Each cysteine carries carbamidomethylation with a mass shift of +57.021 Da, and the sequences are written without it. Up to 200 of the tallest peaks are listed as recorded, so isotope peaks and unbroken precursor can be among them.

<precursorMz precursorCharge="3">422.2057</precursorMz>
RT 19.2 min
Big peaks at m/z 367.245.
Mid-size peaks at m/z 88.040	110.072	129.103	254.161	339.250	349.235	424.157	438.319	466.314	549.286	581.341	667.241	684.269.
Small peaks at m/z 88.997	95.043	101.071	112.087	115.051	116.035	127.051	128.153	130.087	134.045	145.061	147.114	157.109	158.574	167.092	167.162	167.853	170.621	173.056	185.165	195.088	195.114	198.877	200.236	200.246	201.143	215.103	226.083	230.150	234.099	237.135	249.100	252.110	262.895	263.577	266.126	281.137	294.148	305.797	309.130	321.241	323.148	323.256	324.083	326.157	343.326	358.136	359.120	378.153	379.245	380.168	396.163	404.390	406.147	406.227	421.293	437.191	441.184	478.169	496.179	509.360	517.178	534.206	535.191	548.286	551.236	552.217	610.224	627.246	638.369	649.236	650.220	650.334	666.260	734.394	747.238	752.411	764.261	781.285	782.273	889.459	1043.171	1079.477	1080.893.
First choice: RPLVN[+0.9840]GGGHQND
How sure: 99%
Elemental formula: C51H81N19O19
Backbone bonds with an ion: 8 of 11
Protein match: Putative titin (G4V6G9)
Protein's organism: Schistosoma mansoni
Observed mass: 1263.595 Da
What each peak is:
mz,ion
88.040,Imm-D
101.071,Imm-Q
110.072,Imm-H
112.087,Imm-R-NH3
115.051,GG internal
116.035,y1-H2O
134.045,y1
145.061,N[+0.9840]G-CO internal
167.092,GH-CO internal
173.056,N[+0.9840]G internal
195.088,GH internal
215.103,VN[+0.9840] internal
237.135,b2-NH3
252.110,GGH internal
254.161,b2
266.126,HQ internal
309.130,GGGH internal
323.148,GHQ internal
339.250,a3
349.235,b3-H2O
358.136,y3-H2O
359.120,y3-NH3
367.245,b3
380.168,HQN internal
437.191,GHQN internal
438.319,a4
466.314,b4
496.179,y4-NH3
552.217,y5-H2O
581.341,b5
610.224,y6-NH3
627.246,y6
638.369,b6
666.260,y7-H2O
667.241,y7-NH3
684.269,y7
734.394,b8-H2O
752.411,b8
781.285,y8-H2O
782.273,y8-NH3
889.459,b9

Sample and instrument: The sample originates from Schistosoma mansoni. The sample: material: esophageal fragment; time: adult, 45 days after mouse infection. The proteins had been digested by trypsin.